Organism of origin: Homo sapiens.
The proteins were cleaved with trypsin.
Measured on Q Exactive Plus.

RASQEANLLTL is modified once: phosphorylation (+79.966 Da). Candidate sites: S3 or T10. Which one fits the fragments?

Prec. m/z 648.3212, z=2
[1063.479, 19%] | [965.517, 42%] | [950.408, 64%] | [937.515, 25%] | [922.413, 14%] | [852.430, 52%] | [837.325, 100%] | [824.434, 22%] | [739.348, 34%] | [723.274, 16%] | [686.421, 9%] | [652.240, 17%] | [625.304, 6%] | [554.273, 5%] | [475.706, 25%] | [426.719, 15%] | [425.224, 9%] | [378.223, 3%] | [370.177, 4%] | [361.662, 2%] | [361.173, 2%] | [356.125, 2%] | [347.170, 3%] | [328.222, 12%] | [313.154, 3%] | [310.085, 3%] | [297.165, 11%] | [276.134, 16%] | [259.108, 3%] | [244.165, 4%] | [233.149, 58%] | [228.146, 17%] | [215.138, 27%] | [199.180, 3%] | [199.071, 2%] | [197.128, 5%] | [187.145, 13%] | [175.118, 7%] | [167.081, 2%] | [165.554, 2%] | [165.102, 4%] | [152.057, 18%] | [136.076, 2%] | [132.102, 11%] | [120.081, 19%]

The answer is S3, corresponding to RAS(+79.97)QEANLLTL. The assignment to S3 agrees with y2 at 233.149, b7 at 837.325 and b8 at 950.408, while the assignment to T10 does not.

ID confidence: high
Marked peaks:
132.102 → y1 +L
233.149 → y2 +T
228.146 → b2 +RA
652.240 → b5 +S(+79.97)QE
723.274 → b6 +A
837.325 → b7 +N
950.408 → b8 +L
475.706 → b8(2+)
1063.479 → b9 +L
215.138 → y2-H2O
328.222 → y3-H2O
297.165 → b3-H3PO4
425.224 → b4-H3PO4
554.273 → b5-H3PO4
625.304 → b6-H3PO4
313.154 → b6-H3PO4(2+)
739.348 → b7-H3PO4
370.177 → b7-H3PO4(2+)
852.430 → b8-H3PO4
426.719 → b8-H3PO4(2+)
965.517 → b9-H3PO4
922.413 → a8